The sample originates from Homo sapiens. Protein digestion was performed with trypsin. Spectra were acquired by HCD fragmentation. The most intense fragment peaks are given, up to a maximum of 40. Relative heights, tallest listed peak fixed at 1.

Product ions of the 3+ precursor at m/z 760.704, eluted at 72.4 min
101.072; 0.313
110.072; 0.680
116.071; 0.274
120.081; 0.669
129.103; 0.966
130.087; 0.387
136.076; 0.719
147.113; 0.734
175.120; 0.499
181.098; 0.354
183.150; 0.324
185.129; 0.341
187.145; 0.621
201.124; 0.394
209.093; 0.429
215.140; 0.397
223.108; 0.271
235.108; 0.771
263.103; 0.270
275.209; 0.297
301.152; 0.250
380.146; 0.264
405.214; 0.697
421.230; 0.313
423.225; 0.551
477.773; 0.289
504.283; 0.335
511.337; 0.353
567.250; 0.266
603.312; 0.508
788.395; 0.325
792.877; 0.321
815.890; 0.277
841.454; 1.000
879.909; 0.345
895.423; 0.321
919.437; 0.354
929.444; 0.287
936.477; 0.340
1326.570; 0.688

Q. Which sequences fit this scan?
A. [Gln->pyro-Glu]-QPLTVEHMYEDISQDHVKK
Conf.: 99%
Other contenders: -

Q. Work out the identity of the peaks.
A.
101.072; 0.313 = imm Q
110.072; 0.680 = imm H
116.071; 0.274 = ?
120.081; 0.669 = ?
129.103; 0.966 = y1-H2O
130.087; 0.387 = y1-NH3
136.076; 0.719 = imm Y
147.113; 0.734 = y1
175.120; 0.499 = ?
181.098; 0.354 = a2
183.150; 0.324 = ?
185.129; 0.341 = ?
187.145; 0.621 = internal-LT-CO
201.124; 0.394 = internal-TV
209.093; 0.429 = b2
215.140; 0.397 = internal-LT
223.108; 0.271 = ?
235.108; 0.771 = ?
263.103; 0.270 = ?
275.209; 0.297 = y2
301.152; 0.250 = ?
380.146; 0.264 = ?
405.214; 0.697 = b4-H2O
421.230; 0.313 = y7++
423.225; 0.551 = b4
477.773; 0.289 = y8++
504.283; 0.335 = b5-H2O
511.337; 0.353 = y4
567.250; 0.266 = ?
603.312; 0.508 = ?
788.395; 0.325 = b7
792.877; 0.321 = ?
815.890; 0.277 = ?
841.454; 1.000 = y7
879.909; 0.345 = y14++
895.423; 0.321 = ?
919.437; 0.354 = b8
929.444; 0.287 = y15++
936.477; 0.340 = ?
1326.570; 0.688 = b11

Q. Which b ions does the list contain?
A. b2, b4, b7, b8 and b11.

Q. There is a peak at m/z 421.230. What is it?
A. m/z 421.230 is assigned as y7++, that is, the last 7 residues (SQDHVKK), charge 2+.

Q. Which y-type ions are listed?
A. y1, y2, y4, y7, y8, y14 and y15.